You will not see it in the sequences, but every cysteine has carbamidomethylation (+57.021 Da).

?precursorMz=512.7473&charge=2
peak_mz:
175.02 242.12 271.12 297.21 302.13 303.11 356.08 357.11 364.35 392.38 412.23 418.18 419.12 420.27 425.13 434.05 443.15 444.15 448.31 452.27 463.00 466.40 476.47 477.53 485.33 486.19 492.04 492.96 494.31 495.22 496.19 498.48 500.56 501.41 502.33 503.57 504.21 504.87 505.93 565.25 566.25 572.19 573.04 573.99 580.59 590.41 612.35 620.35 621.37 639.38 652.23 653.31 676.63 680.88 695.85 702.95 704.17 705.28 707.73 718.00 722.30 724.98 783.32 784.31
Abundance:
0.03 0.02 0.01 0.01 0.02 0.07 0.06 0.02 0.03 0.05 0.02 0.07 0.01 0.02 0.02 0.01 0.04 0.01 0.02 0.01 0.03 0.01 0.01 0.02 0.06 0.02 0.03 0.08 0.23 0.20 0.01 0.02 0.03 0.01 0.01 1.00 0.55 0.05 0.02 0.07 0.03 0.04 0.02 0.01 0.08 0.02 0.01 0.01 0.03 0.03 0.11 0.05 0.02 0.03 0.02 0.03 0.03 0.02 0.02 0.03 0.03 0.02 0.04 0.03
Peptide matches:
1) QLMSFDQR	99%
Modifications: none
Elemental formula: C43H69N13O14S
Calculated monoisotopic mass: 1023.4808 Da
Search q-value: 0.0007
Protein match: Uncharacterized protein (CHLRE_12g554350v5, A0A2K3D5W8)
Location: 221-228
Neutral mass: 1023.480 Da
Order not fixed by the main ion series: Q1-L2
Assigned peaks: 175.02 y1 | 303.11 y2 | 418.18 y3 | 565.25 y4 | 652.23 y5 | 783.32 y6 | 722.30 b6 | 356.08 b3-17 | 443.15 b4-17 | 503.57 p-18^2+ | 357.11 b3-17 M+1 | 419.12 y3 M+1 | 444.15 b4-17 M+1 | 566.25 y4 M+1 | 653.31 y5 M+1

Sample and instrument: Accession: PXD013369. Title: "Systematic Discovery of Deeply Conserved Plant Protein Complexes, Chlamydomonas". Species sampled: Chlamydomonas reinhardtii. Conditions of this sample: run type: fraction series; strain: UTEX 2337 (cell wall-less); material: whole cells; extract: nuclear extract (CelLytic PN kit); method: size exclusion fractionation (BioSep-SEC-s4000), Orbitrap Fusion; fraction: 14. Proteins were digested with trypsin. Low-resolution MS/MS; allow 0.5 m/z on fragment masses.